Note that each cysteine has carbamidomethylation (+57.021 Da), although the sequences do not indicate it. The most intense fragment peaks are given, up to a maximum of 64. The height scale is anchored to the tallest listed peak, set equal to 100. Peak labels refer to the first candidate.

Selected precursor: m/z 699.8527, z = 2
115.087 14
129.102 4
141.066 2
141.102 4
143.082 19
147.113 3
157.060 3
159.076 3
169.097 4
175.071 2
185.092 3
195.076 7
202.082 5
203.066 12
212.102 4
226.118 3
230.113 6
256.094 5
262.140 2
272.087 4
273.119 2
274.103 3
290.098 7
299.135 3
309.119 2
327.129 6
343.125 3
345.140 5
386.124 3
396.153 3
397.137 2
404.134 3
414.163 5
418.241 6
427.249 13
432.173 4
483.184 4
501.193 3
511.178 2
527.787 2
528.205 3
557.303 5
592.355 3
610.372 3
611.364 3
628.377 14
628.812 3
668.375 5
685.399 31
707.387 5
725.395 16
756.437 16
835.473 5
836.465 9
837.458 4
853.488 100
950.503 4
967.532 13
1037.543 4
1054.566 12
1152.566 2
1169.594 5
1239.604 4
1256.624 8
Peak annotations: 147.113 is y1, 262.140 is y2, 418.241 is y3, 628.377 is y5, 685.399 is y6, 756.437 is y7, 853.488 is y8, 427.249 is y8^2, 967.532 is y9, 1054.566 is y10, 527.787 is y10^2, 1169.594 is y11, 1256.624 is y12, 628.812 is y12^2, 143.082 is b2, 230.113 is b3, 345.140 is b4, 432.173 is b5, 129.102 is y1-H2O, 610.372 is y5-H2O, 668.375 is y6-NH3, 835.473 is y8-H2O, 836.465 is y8-NH3, 950.503 is y9-NH3, 1037.543 is y10-NH3, 1152.566 is y11-NH3, 1239.604 is y12-NH3, 212.102 is b3-H2O, 327.129 is b4-H2O, 414.163 is b5-H2O, 528.205 is b6-H2O, 115.087 is a2, 141.066 is int. AS-H2O, 141.102 is int. PA-CO, 159.076 is int. AS, 169.097 is int. PA, 175.071 is int. SD-CO, 202.082 is int. SN, 203.066 is int. SD, 226.118 is int. PAG, 256.094 is int. ASD-H2O, 272.087 is int. SDS-H2O, 274.103 is int. ASD, 290.098 is int. SDS, 299.135 is int. SNP, 592.355 is int. PAGPLR
Sequence: AASDSNPAGPLRDK [0.99]
Mods: none; Chemical formula: C57H95N19O22; Precursor mass error: +0.7 ppm; Matched intensity: 84%; Cleavages seen: 11 of 13; Precursor neutral mass: 1397.691 Da; Stretches of unproven order: P10-L11

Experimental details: Fragmentation: HCD. Origin: chemical peptide synthesis.